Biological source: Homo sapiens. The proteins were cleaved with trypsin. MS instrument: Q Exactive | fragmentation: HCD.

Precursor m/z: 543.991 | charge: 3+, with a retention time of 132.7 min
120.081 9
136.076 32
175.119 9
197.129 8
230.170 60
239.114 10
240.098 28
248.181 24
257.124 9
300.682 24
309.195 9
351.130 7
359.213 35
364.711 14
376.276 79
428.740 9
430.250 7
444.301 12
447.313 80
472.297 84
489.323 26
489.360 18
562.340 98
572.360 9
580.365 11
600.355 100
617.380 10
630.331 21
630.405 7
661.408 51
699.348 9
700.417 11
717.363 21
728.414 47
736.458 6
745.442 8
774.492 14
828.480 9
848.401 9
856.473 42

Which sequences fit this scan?
(tmt)-ELQQQLVDAK(tmt)
Probability correct: 0.99

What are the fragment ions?
376.276 (y1+), 447.313 (y2+), 562.340 (y3+), 661.408 (y4+), 774.492 (y5+), 359.213 (b1+), 472.297 (b2+), 600.355 (b3+), 728.414 (b4+), 856.473 (b5+), 444.301 (a2+), 572.360 (a3+), 700.417 (a4+), 828.480 (a5+), 257.124 (internal QQ), 230.170 (intact tag)